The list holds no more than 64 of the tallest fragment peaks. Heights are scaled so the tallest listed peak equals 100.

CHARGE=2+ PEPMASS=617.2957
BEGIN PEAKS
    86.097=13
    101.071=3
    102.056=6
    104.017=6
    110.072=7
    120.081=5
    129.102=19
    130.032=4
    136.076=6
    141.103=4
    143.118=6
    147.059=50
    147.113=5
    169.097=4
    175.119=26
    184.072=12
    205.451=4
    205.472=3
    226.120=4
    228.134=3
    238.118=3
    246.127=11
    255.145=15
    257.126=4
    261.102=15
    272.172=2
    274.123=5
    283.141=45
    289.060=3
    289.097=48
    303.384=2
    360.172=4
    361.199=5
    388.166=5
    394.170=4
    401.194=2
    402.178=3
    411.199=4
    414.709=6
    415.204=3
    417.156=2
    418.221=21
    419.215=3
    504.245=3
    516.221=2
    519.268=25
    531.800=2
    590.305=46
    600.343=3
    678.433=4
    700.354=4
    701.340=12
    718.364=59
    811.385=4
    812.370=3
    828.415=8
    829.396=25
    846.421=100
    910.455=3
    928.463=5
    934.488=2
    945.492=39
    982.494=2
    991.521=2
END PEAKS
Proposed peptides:
- GGC[+71.0371]VQQATGWR 0.75
Observed mass: 1232.577 Da
Ion assignments:
y1: 175.12
y2: 361.20
y3: 418.22
y4: 519.27
y5: 590.31
y6: 718.36
y7: 846.42
y8: 945.49
b3: 289.10
b4: 388.17
b5: 516.22
y3-NH3: 401.19
y6-H2O: 700.35
y6-NH3: 701.34
y7-H2O: 828.42
y7-NH3: 829.40
y7-H2O++: 414.71
y7-NH3++: 415.20
y8-NH3: 928.46
a3: 261.10
a4: 360.17
int VQ: 228.13
int C[+71.0371]V-CO: 246.13
int QQ: 257.13
int C[+71.0371]V: 274.12
int C[+71.0371]VQ: 402.18
imm. Q: 101.07

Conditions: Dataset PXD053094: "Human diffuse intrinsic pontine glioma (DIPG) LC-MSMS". The sample originates from Homo sapiens. Sample details: material: anti-Flag immunoprecipitate from whole-cell lysate; extract: Flag affinity pull-down, SDS-PAGE gel bands. Protease for the digest: trypsin. The instrument in this experiment was Q Exactive HF; ions were fragmented by HCD.